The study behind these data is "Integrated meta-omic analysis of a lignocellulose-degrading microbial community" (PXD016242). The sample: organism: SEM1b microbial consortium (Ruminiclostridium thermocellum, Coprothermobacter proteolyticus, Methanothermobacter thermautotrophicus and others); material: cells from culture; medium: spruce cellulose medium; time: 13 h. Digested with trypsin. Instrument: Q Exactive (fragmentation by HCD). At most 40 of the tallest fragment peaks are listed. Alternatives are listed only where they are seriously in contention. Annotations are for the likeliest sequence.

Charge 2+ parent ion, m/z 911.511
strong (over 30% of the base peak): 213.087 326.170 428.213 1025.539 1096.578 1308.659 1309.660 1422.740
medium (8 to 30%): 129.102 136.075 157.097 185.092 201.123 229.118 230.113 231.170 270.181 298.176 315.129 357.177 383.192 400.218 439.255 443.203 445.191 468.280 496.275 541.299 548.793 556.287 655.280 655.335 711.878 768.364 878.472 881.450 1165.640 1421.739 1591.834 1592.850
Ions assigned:
231.17: y(2)+
270.18: y(3)-H2O+
315.13: b(4)+
326.17: int. PDL
357.18: int. GADL
400.22: a(5)+
428.21: b(5)+
439.26: int. PDLL
443.20: int. SHFA
496.28: int. PDLLG
541.30: b(6)+
548.79: b(11)++
878.47: b(9)+
1025.54: b(10)+
1096.58: b(11)+
1308.66: b(13)+
1309.66: b(13)+ iso1
1421.74: b(14)+
1422.74: b(14)+ iso1
1591.83: b(16)+
1592.85: b(16)+ iso1
Candidates:
1. AGADLIISHFAPDLLGVI [very strong]
Monoisotopic mass: 1821.0036 Da; Share of listed intensity explained: 59%; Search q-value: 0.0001; Protein match: Delta-aminolevulinic acid dehydratase (hemB, O26839); Stretches of unproven order: A1-D4, I7-H9, P12-D13, L15-G16, V17-I18